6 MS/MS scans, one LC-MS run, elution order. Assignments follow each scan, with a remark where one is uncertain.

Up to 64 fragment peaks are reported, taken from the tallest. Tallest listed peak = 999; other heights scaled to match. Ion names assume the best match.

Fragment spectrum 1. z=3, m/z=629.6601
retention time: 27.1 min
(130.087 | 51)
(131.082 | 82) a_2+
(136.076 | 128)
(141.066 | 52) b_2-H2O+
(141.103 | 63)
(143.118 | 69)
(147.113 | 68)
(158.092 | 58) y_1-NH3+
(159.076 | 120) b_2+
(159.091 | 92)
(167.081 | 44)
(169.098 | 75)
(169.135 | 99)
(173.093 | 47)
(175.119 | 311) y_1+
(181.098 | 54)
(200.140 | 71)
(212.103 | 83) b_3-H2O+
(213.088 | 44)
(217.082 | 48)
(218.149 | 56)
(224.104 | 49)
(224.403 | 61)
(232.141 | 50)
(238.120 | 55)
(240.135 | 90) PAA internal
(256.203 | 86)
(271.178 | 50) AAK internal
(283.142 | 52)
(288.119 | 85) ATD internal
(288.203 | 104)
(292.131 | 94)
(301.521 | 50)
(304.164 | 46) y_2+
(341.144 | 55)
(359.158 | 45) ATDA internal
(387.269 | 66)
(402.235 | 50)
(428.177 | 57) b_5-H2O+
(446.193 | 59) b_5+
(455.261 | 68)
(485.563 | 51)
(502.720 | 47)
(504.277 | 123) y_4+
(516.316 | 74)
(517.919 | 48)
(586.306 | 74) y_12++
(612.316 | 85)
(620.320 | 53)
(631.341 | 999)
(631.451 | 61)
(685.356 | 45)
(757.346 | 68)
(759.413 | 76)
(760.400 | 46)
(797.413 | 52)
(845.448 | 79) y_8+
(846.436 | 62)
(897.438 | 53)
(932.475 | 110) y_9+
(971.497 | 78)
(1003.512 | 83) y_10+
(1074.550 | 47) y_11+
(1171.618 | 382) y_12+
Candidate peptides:
- ASATDAAKPAASGGVQSLER, probability 99%
Precursor mass error: +4.8 ppm; Share of listed intensity explained: 35%; Species: Streptomyces peucetius

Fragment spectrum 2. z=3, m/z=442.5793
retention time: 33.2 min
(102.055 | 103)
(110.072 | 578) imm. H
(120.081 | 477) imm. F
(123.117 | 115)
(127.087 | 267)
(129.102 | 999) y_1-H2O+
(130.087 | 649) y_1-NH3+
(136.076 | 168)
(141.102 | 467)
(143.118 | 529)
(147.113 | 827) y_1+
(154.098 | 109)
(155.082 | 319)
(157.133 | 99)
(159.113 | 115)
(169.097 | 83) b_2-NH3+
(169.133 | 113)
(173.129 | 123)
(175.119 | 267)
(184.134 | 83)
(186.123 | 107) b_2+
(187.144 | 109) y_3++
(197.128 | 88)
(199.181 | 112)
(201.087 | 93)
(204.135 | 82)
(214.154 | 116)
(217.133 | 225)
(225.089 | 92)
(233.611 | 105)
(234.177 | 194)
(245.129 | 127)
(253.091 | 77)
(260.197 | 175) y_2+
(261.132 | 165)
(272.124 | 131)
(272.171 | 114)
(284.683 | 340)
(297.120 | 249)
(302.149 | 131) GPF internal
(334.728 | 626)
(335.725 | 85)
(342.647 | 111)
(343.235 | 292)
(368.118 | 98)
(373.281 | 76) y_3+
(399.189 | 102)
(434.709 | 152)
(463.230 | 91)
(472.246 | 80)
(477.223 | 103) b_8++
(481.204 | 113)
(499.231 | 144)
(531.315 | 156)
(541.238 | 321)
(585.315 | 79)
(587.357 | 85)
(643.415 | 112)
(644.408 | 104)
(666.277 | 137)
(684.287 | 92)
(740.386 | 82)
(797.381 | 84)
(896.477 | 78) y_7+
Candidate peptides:
- KGPFVDDH[Carbamidomethyl]LIK, probability 20%
- K[Carbamidomethyl]GPFVDDHLIK, probability 20%
- [Carbamidomethyl]-KGPFVDDHLIK, probability 10%
The doubt is over which residue is modified.

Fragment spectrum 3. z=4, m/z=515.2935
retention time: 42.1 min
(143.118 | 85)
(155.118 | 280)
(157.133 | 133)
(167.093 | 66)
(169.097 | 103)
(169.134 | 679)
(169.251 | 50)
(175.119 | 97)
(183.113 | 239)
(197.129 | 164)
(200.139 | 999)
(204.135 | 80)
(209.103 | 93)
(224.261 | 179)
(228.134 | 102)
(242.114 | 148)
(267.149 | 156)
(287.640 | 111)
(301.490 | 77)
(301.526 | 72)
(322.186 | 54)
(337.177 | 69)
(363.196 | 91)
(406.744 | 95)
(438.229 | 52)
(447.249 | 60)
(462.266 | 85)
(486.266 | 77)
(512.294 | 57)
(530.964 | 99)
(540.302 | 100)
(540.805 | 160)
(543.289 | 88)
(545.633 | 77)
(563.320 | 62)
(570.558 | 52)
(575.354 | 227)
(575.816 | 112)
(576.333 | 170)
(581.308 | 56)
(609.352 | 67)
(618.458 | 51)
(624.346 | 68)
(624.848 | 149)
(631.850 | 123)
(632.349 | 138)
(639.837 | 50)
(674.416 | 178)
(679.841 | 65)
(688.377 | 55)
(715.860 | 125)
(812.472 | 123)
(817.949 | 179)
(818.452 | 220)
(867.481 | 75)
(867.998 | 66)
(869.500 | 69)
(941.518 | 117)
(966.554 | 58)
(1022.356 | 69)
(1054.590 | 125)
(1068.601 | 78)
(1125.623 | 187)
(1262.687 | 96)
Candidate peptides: unidentified

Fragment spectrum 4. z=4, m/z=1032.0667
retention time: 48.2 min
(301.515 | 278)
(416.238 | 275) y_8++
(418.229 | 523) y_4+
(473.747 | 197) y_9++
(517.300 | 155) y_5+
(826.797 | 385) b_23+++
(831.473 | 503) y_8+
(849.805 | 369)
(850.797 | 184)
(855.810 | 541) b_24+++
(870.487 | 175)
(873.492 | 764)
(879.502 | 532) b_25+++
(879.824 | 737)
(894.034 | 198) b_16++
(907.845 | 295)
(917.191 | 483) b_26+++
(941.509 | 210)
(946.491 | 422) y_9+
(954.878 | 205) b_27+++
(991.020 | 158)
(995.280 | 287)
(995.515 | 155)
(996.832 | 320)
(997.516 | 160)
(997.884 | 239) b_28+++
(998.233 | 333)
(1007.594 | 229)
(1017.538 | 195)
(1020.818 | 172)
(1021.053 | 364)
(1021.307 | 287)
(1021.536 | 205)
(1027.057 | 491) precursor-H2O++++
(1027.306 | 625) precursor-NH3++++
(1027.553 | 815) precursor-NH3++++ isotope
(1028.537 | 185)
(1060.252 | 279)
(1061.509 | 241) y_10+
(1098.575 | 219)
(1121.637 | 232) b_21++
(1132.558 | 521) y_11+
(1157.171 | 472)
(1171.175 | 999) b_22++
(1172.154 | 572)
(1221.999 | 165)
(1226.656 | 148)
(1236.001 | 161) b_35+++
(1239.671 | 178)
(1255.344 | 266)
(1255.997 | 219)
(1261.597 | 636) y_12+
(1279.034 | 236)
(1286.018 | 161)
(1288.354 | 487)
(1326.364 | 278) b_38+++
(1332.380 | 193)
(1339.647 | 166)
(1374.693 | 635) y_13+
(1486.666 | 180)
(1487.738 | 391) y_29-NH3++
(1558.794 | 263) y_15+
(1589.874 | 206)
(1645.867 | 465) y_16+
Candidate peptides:
- IRLPLNQPVTVTVQARPETAGVHSAILEADDRGTVGVDK via the M+2 peak, probability 90%
Share of listed intensity explained: 53%

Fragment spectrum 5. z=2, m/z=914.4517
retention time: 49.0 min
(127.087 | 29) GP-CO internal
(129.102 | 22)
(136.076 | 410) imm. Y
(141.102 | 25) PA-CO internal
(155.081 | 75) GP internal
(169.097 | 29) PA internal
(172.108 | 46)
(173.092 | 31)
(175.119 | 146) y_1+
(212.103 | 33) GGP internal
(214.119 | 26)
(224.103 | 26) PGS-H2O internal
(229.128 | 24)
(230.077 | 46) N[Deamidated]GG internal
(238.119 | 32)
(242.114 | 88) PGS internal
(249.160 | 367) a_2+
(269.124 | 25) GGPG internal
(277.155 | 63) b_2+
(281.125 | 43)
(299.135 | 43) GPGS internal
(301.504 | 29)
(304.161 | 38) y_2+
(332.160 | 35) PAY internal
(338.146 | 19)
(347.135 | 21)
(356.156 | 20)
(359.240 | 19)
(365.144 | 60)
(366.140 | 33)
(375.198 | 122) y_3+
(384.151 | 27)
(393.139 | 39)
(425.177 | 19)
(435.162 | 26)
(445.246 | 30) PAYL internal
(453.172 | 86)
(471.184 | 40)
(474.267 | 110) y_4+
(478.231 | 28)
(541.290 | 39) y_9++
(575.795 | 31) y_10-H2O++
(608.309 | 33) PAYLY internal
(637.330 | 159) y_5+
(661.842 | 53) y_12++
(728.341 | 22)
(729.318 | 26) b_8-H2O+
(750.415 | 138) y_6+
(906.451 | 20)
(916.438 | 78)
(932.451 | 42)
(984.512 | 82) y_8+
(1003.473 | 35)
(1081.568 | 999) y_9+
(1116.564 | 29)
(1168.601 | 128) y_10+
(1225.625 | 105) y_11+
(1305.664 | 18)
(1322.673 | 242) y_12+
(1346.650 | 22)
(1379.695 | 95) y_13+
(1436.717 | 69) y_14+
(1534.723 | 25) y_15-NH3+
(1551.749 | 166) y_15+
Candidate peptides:
- YLN[Deamidated]GGPGSPAYLYVAER, probability 99%
Precursor mass error: +2.7 ppm; Share of listed intensity explained: 81%; Species: Streptomyces peucetius

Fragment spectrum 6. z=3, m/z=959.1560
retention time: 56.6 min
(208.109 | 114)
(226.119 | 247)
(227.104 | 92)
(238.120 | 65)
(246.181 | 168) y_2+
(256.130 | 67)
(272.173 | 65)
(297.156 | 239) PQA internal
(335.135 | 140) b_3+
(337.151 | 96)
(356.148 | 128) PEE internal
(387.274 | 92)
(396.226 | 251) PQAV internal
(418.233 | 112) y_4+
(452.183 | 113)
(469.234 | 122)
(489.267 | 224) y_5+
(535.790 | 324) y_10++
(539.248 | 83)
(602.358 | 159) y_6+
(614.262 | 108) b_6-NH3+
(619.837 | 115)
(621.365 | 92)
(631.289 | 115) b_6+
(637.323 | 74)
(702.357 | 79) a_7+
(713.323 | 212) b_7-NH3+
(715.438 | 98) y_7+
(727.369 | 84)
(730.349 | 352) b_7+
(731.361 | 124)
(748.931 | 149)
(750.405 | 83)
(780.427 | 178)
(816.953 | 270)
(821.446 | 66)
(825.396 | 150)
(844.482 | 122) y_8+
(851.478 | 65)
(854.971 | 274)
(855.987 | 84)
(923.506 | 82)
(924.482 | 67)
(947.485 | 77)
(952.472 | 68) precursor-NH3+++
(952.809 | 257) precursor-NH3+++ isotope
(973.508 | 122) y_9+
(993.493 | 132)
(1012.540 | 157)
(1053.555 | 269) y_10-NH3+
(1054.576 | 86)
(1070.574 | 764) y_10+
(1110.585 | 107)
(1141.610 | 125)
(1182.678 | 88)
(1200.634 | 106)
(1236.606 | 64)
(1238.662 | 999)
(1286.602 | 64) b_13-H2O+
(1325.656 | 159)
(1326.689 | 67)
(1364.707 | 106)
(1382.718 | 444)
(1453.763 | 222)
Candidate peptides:
- GNYPQAVSIEGTSVAGSPSPEELLAGDVK via the M+3 peak, probability 90%
Share of listed intensity explained: 42%

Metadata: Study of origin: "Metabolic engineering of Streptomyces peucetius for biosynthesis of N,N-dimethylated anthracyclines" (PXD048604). The sample originates from Streptomyces peucetius subsp. caesius. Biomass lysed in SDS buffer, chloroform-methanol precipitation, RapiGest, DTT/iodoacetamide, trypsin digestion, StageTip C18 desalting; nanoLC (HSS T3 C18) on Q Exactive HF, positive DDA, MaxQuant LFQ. Proteolysis was carried out with trypsin. The spectra come from Q Exactive HF, and fragmentation was by HCD.